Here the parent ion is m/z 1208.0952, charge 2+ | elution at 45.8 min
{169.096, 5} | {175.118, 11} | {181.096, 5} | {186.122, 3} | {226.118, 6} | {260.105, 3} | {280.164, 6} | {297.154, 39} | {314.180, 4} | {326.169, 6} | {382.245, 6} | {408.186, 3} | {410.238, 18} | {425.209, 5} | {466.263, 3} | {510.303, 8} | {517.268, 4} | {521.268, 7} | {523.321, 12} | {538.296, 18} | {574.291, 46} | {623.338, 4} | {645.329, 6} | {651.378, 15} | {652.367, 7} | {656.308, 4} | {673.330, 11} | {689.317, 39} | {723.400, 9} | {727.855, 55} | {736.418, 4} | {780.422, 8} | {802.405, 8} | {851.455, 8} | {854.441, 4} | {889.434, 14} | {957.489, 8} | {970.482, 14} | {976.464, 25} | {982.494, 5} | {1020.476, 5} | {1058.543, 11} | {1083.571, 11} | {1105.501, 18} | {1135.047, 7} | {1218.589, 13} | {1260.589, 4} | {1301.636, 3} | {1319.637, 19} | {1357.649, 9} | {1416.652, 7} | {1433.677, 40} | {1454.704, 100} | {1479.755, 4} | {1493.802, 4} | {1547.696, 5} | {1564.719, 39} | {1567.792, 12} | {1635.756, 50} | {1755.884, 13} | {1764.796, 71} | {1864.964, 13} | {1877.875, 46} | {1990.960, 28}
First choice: GAPAQLIEAMNTLESSIN(+0.98)GNLDR 99%
PTMs: deamidation on N18
Chemical formula: C100H167N29O38S
Order not fixed by the main ion series: G1-P3, N20-D22
Marked peaks:
y1	175.118
y4	517.268
y5	574.291
y6	689.317
y7	802.405
y8	889.434
y9	976.464
y10	1105.501
y11	1218.589
y12	1319.637
y13	1433.677
y14	1564.719
y15	1635.756
y16	1764.796
y17	1877.875
y18	1990.960
b3	226.118
b4	297.154
b5	425.209
b6	538.296
b7	651.378
b8	780.422
b9	851.455
b10	982.494
y12-H2O	1301.636
y13-NH3	1416.652
y14-NH3	1547.696
y21-H2O(2+)	1135.047
b5-NH3	408.186
b6-NH3	521.268
a6	510.303
internal AP	169.096
internal PAQL	410.238
internal PAQLI	523.321
internal PAQLIE	652.367

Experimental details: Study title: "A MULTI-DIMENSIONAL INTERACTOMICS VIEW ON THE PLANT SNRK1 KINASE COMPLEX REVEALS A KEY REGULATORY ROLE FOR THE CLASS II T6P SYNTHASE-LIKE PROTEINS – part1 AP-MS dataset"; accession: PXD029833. Material from Arabidopsis thaliana was analysed. Digest: trypsin.